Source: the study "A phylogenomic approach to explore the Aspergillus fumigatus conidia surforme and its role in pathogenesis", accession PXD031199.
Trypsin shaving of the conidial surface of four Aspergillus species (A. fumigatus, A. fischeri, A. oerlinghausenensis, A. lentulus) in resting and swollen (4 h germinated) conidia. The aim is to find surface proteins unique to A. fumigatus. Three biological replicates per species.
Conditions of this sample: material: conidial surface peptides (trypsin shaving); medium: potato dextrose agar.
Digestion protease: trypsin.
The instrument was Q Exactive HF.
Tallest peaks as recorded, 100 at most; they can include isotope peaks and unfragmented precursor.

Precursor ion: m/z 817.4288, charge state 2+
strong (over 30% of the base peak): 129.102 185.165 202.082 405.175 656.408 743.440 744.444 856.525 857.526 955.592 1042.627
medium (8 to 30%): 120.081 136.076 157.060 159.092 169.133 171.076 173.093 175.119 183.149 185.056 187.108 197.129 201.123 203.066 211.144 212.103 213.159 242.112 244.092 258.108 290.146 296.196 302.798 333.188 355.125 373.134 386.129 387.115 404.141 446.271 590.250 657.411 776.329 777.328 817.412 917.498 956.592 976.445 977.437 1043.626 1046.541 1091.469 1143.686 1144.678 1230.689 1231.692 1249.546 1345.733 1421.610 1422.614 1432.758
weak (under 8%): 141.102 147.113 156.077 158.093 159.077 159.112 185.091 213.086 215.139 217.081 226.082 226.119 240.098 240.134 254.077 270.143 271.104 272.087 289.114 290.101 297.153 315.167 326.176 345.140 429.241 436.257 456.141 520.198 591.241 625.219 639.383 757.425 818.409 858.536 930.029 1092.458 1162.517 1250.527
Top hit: SNSDSTSVISPIIGTR - 90%
Formula: C67H116N20O27 | Precursor mass error: +6.8 ppm | Intensity explained: 55% | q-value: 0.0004
Assignments: y(1)-NH3 = 158.093 | GT internal = 159.077 | SV-CO internal = 159.112 | y(1) = 175.119 | PI-CO internal = 183.149 | b(2)-NH3 = 185.056 | SP internal = 185.091 | VI-CO internal = 185.165 | SV internal = 187.108 | IS internal = 201.123 | b(2) = 202.082 | SD internal = 203.066 | PI internal = 211.144 | VI internal = 213.159 | b(3)-H2O = 271.104 | b(3)-NH3 = 272.087 | b(3) = 289.114 | SDS internal = 290.101 | y(3) = 333.188 | b(4)-H2O = 386.129 | b(4)-NH3 = 387.115 | b(4) = 404.141 | y(4)-NH3 = 429.241 | y(4) = 446.271 | y(6)-NH3 = 639.383 | y(6) = 656.408 | y(6) M+1 = 657.411 | y(7) = 743.440 | y(7) M+1 = 744.444 | y(8) = 856.525 | y(8) M+1 = 857.526 | y(8) M+2 = 858.536 | y(9) = 955.592 | y(9) M+1 = 956.592 | y(10) = 1042.627 | y(10) M+1 = 1043.626 | y(13) = 1345.733 | y(14) = 1432.758